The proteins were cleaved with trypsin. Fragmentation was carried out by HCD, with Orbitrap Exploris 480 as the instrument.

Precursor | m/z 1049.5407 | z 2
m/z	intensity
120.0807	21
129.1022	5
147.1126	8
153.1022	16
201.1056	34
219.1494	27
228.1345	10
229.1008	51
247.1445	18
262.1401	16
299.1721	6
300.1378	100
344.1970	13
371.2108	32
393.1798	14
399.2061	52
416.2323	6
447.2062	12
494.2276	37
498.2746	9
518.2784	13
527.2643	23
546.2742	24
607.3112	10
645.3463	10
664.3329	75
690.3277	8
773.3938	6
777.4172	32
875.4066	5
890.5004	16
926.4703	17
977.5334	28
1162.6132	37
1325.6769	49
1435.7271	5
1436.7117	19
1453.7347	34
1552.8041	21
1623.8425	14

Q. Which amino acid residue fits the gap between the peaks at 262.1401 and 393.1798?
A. Measured gap 131.0397 versus residue mass 131.0405: a match to methionine (M).

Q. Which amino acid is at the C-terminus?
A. Lysine, K.

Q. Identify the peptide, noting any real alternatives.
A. VFPMAVQYNASLIGLTMDK - very strong

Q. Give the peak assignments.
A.
- 300.1378: internal PMA
- 664.3329: y6
- 399.2061: internal PMAV
- 229.1008: internal PM
- 1325.6769: y12
- 494.2276: y4
- 1162.6132: y11
- 1453.7347: y13
- 201.1056: internal PM-CO
- 777.4172: y7
- 977.5334: y9
- 219.1494: a2
- 546.2742: b5
- 527.2643: internal PMAVQ
- 120.0807: immonium F
- 1552.8041: y14
- 1436.7117: y13-NH3
- 247.1445: b2
- 926.4703: y17++
- 262.1401: y2
- 890.5004: y8
- 393.1798: y3
- 1623.8425: y15
- 518.2784: a5
- 344.1970: b3
- 447.2062: internal FPMA
- 645.3463: b6
- 228.1345: internal VQ
- 607.3112: y5
- 147.1126: y1
- 690.3277: internal PMAVQY
- 773.3938: b7
- 299.1721: internal AVQ
- 129.1022: y1-H2O
- 1435.7271: y13-H2O

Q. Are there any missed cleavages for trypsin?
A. Count: 0.

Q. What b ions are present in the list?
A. b2, b3, b5, b6 and b7.

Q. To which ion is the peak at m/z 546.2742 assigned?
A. The ion b5 gives the peak at m/z 546.2742; it corresponds to the first 5 residues (VFPMA), charge 1+.

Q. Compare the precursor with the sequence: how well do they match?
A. The mass error is +1.4 ppm, as the calculated m/z is 1049.5392.